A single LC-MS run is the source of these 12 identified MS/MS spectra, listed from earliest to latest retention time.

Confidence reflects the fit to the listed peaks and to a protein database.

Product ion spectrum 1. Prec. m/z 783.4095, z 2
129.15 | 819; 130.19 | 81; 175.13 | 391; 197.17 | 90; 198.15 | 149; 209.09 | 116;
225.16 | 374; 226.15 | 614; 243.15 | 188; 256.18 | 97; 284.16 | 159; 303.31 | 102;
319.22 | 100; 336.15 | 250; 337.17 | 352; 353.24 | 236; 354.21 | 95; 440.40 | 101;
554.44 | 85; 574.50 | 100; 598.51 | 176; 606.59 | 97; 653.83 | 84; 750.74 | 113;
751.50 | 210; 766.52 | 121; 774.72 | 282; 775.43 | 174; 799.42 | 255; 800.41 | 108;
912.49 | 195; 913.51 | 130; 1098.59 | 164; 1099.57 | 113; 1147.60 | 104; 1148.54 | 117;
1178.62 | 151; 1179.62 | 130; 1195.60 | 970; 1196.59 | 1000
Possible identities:
* QNKPWLNMNHKR [0.99]
Matched peaks:
y1 175.13
b2-H2O 225.16
b2-NH3 226.15
b2 243.15
y2 303.31
b3-H2O 353.24
y3 or a4 440.40
y4 554.44
y9++ 598.51
prec-H2O++ 774.72
y6 799.42
y6 isotope 800.41
y7 912.49
y7 isotope 913.51
y8 1098.59
y8 isotope 1099.57
y9-NH3 1178.62
y9-NH3 isotope 1179.62
y9 1195.60

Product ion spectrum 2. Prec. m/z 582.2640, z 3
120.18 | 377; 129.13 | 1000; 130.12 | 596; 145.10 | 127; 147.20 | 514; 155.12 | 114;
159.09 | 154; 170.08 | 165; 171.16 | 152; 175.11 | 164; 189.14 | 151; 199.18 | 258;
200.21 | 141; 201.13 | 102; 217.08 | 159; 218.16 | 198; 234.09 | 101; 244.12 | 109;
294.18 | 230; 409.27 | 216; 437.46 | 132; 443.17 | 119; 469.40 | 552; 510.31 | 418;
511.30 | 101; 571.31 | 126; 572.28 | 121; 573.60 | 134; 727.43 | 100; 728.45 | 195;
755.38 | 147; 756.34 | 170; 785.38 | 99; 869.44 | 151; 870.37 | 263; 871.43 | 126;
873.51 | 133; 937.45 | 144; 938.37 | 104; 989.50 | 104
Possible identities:
* TDDQAKADDGFATAYR [0.90]
Matched peaks:
imm. F 120.18
y1 175.11
a2 189.14
b2-H2O 199.18
b2 217.08
y3 409.27
b4-NH3 443.17
y4 510.31
y4 isotope 511.30
y6 728.45
y7 785.38

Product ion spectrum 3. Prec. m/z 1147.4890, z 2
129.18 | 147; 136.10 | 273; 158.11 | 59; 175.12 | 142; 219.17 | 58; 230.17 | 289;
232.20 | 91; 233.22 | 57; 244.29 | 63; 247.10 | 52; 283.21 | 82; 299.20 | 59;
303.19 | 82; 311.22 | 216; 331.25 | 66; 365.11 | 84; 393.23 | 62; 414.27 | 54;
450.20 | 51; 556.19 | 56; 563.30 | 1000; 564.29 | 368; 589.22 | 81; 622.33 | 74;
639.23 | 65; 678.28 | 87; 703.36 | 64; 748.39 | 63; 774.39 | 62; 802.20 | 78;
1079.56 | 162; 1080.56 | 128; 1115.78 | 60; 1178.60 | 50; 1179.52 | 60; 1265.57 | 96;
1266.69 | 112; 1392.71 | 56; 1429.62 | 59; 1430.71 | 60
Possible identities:
* YM[Oxidation]YDNYYSVGTKDDPYAGR [0.99]
Matched peaks:
y1-NH3 158.11
y1 175.12
y2 232.20
a2 283.21
y3 303.19
b2 311.22
y5 563.30
y5 isotope 564.29
b4 589.22
y6 678.28
b5 703.36
y10 1079.56
y10 isotope 1080.56
y11 1178.60
y12 1265.57

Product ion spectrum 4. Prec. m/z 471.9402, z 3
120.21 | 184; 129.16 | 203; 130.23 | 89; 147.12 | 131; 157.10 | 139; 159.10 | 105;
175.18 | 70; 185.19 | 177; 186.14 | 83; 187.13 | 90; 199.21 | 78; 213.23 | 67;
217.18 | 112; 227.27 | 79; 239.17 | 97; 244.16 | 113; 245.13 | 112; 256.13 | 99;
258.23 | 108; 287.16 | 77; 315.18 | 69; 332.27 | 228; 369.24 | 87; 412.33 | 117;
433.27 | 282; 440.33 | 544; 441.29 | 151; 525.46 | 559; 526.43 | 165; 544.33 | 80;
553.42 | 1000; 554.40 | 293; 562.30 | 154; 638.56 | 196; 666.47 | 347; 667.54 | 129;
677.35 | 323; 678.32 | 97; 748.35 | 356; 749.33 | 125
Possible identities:
* VRLAILADETGQK [0.99]
Matched peaks:
y1 147.12
b3++ 185.19
y4++ 217.18
b2-NH3 239.17
b2 256.13
y3-NH3 315.18
y3 332.27
b3 or b7++ 369.24
a4 412.33
y4 433.27
b4 440.33
b4 isotope 441.29
a5 525.46
y5-H2O 544.33
b5 553.42
b5 isotope 554.40
y5 562.30
b6 666.47
b6 isotope 667.54
y6 677.35
y6 isotope 678.32
y7 748.35
y7 isotope 749.33

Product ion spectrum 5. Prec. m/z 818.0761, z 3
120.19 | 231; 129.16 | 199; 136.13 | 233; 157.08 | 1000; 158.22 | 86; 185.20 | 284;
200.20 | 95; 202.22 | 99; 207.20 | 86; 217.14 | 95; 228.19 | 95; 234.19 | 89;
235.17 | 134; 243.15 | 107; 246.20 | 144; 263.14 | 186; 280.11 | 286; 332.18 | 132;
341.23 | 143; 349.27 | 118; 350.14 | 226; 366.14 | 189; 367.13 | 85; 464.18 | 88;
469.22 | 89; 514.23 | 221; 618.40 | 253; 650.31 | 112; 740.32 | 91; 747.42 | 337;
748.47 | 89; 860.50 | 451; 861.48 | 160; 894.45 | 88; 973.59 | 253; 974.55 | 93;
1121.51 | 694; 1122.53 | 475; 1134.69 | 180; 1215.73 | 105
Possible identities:
* AISDYMKDNAQNQLLESERVK [0.90]
Matched peaks:
y1-H2O 129.16
imm. Y 136.13
a2 157.08
b2 185.20
y2-H2O 228.19
y2 246.20
y4-NH3 514.23
y5 618.40
b13++ 740.32
y6 747.42
y6 isotope 748.47
y7 860.50
y7 isotope 861.48
y8 973.59
y8 isotope 974.55
y19++ 1134.69
y10 1215.73

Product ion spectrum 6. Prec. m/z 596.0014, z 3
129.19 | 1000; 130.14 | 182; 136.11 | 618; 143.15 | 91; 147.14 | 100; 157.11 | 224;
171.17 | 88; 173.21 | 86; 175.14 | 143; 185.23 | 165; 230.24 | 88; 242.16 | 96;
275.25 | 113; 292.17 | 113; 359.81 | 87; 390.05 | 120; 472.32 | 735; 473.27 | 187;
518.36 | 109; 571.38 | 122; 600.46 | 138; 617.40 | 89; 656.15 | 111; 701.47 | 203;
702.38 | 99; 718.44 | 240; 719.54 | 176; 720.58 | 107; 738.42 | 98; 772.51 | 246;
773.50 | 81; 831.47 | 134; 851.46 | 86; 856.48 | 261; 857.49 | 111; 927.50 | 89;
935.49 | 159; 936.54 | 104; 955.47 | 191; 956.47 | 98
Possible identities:
* LAYKFDIYATKPLSR [0.99]
Matched peaks:
imm. Y 136.11
y1-H2O or a2 157.11
y1 175.14
b2 185.23
y4 472.32
y4 isotope 473.27
y5 600.46
y11++ 656.15
y6 701.47
y6 isotope 702.38
b6 738.42
y7 772.51
y7 isotope 773.50
b7 851.46
y8 935.49
y8 isotope 936.54

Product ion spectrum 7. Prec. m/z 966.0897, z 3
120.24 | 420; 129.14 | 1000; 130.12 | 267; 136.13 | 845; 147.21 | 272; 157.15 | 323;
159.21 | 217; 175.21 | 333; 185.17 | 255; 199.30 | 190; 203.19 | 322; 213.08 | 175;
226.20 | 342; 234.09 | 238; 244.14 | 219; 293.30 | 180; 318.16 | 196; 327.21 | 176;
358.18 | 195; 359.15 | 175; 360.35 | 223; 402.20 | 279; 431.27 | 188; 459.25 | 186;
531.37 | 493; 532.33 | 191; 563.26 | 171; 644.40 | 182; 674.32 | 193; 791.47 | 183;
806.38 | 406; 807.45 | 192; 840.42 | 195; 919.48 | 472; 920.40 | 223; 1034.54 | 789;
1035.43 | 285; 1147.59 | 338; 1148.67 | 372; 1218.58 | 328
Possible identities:
* DKNTTC[Carbamidomethyl]SC[Carbamidomethyl]YESANFAIDLC[Carbamidomethyl]DERVK [0.99]
Matched peaks:
imm. F 120.24
y1-H2O 129.14
imm. Y 136.13
y1 147.21
b2-H2O 226.20
b2 244.14
b3 358.18
y3 402.20
a4 431.27
b4 459.25
y4 531.37
y6 806.38
y6 isotope 807.45
y7 919.48
y7 isotope 920.40
y8 1034.54
y8 isotope 1035.43
y9 1147.59
y10 1218.58

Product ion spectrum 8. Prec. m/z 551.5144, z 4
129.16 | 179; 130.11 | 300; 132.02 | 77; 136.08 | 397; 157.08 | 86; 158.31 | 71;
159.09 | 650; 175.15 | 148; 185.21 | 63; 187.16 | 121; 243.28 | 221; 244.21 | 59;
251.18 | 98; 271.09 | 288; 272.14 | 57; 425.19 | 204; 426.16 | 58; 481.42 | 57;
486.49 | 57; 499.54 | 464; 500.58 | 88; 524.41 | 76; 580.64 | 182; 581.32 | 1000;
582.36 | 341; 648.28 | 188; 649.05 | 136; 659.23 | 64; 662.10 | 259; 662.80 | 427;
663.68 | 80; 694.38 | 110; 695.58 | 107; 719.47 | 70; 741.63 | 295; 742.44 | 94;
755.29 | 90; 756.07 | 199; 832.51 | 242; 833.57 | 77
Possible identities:
* RYNRYEDYYWIGVSYR [0.99]
Matched peaks:
a1 129.16
imm. Y 136.08
y1-H2O 157.08
imm. W 159.09
y1 175.15
y3 425.19
y3 isotope 426.16
b7++ 499.54
y4 524.41
b8++ 580.64
y5 581.32
y5 isotope 582.36
y6 694.38
b10++ 755.29

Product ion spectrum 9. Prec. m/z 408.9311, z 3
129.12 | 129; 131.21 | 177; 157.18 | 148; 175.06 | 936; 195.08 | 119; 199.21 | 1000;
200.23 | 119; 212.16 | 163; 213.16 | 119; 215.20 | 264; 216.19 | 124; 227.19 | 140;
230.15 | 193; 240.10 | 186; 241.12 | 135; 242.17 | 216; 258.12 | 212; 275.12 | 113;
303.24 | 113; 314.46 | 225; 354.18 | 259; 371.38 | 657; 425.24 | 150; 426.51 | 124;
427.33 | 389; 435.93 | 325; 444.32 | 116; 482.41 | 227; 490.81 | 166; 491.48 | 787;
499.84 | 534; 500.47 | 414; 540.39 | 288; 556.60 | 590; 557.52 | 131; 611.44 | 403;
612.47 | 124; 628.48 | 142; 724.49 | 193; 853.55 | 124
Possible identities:
* LLQELAILRR [0.99]
Matched peaks:
y1 175.06
a2 199.21
b2 227.19
y6++ 371.38
y7++ 435.93
y3 444.32
y8++ 499.84
y4-NH3 540.39
y9++ 556.60
y5 628.48

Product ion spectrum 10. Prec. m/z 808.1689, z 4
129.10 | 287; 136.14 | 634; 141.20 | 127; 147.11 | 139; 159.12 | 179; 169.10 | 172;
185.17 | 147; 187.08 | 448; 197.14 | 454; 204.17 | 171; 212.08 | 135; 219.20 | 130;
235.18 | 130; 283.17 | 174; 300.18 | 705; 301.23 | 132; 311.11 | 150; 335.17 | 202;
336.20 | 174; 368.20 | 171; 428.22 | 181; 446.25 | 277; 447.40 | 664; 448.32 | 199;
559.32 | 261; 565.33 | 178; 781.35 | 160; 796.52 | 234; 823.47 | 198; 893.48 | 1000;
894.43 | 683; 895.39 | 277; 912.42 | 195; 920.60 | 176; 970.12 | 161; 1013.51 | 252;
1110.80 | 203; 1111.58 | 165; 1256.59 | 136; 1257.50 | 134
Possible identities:
* GELVGVTGGKWHPEKPYGMTLVPGGSFIMGK [0.90]
Matched peaks:
y1-H2O 129.10
imm. Y 136.14
y1 147.11
imm. W 159.12
b2-H2O 169.10
b2 187.08
y2 204.17
b3 300.18
y3 335.17
y9++ 447.40
y4 448.32
y8 796.52
y9 893.48
y9 isotope 894.43
b21-H2O++ 1110.80

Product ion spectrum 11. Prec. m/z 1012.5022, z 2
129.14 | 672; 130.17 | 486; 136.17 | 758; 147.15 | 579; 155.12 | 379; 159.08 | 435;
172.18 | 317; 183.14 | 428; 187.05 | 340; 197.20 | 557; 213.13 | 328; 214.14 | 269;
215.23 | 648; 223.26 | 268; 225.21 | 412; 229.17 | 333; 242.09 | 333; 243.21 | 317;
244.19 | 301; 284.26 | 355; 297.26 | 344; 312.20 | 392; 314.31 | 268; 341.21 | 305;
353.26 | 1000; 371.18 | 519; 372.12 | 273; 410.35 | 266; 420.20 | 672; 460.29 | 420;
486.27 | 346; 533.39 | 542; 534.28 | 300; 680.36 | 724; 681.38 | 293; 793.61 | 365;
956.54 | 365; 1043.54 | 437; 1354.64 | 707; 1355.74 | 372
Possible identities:
* ELQANNPDVSYLFISADK [0.99]
Matched peaks:
y1-H2O 129.14
imm. Y 136.17
y1 147.15
a2 215.23
b2-H2O 225.21
b3-H2O 353.26
b3 371.18
y4 420.20
y5 533.39
y6 680.36
y6 isotope 681.38
y7 793.61
y8 956.54
y9 1043.54
y12 1354.64
y12 isotope 1355.74

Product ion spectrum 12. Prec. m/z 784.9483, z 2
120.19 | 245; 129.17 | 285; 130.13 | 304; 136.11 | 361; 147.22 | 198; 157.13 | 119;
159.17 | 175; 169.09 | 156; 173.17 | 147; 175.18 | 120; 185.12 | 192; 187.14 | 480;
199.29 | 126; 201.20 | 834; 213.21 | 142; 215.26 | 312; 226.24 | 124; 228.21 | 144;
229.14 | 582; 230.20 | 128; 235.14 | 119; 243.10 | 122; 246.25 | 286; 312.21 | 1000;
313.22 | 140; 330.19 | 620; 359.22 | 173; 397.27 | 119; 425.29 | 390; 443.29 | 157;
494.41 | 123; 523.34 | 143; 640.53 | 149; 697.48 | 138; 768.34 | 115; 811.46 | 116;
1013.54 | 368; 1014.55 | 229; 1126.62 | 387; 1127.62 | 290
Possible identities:
* DITILDSNGPALIVK [0.99]
Matched peaks:
y1-H2O 129.17
y1-NH3 130.13
y1 147.22
a2 201.20
y2-H2O 228.21
b2 229.14
y2 246.25
b3-H2O 312.21
b3 330.19
y3 359.22
b4-H2O 425.29
b4 443.29
y6 640.53
y7 697.48
y8 811.46
y10 1013.54
y10 isotope 1014.55
y11 1126.62
y11 isotope 1127.62

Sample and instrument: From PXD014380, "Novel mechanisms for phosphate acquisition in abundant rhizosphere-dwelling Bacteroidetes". Sample: Flavobacterium sp. 316. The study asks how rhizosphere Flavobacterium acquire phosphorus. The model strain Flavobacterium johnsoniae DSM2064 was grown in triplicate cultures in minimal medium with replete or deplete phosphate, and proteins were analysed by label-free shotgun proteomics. Sample conditions: strain: DSM2064 (UW101); treatment: phosphate deplete; dose: 50 µM KH2PO4; medium: Minimal A medium with glucose. Digest: trypsin. Acquired on Orbitrap Fusion ETD. Expect fragment mass errors of up to 0.5 m/z.